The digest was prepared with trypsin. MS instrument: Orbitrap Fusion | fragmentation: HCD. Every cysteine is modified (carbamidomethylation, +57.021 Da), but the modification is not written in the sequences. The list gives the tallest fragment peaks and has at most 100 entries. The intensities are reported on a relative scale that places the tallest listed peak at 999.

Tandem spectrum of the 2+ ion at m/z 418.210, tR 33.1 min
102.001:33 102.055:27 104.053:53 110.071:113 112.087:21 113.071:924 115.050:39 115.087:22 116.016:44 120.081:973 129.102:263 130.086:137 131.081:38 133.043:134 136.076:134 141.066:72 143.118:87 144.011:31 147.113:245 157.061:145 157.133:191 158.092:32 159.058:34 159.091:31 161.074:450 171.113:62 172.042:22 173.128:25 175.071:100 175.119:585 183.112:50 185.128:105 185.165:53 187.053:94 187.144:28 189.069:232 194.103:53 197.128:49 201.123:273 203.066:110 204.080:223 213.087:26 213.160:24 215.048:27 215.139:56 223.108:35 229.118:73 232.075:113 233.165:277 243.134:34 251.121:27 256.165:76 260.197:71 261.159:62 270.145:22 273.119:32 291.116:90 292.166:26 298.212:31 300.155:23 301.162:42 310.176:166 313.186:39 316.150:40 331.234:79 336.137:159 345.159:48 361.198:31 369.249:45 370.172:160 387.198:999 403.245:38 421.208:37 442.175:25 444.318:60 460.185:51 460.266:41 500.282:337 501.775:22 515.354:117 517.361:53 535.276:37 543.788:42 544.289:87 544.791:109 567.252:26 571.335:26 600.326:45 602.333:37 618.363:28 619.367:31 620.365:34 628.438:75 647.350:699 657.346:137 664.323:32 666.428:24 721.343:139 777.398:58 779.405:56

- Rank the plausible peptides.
  GMFLPDR (confidence 90%)

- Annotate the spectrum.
  175.119 -> y1 | 387.198 -> y3 | 500.282 -> y4 | 647.350 -> y5 | 189.069 -> b2 | 336.137 -> b3 | 158.092 -> y1-NH3 | 273.119 -> y2-NH3 | 370.172 -> y3-NH3 | 161.074 -> a2 | 213.087 -> PD internal | 233.165 -> FL-CO internal | 261.159 -> FL internal | 104.053 -> Imm-M | 112.087 -> Imm-R-NH3 | 120.081 -> Imm-F

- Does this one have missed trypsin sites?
  No.

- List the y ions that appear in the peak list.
  y1, y3, y4 and y5.

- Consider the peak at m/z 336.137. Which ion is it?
  m/z 336.137: b3, the first 3 residues (GMF), charge 1+.